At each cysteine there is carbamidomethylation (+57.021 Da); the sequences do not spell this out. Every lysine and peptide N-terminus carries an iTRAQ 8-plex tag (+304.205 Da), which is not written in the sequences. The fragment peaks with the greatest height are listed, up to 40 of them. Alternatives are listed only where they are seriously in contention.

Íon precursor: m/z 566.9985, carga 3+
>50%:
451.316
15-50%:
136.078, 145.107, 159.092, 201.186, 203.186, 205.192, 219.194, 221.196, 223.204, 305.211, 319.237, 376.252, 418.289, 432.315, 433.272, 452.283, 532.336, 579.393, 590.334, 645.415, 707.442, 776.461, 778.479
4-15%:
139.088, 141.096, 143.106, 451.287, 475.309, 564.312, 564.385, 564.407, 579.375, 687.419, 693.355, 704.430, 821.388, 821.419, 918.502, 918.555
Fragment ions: 451.316 = y1, 564.407 = y2, 532.336 = b2, 645.415 = b3, 776.461 = b4, 918.555 = b6, 305.211 = whole tag
Best match: NLLMAAGCIK (0.99)
Molecular formula: C60[13C]14H131N19[15N]2O19S2
Monoisotopic mass: 1697.9782 Da
Organism: Felis catus
Order not shown by the fragments: N1-L2, G7-C8

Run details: The sample is from Felis catus. Sample details: time: 7 days post-infection. Cleavage enzyme: trypsin. Instrument for these spectra: TripleTOF 5600.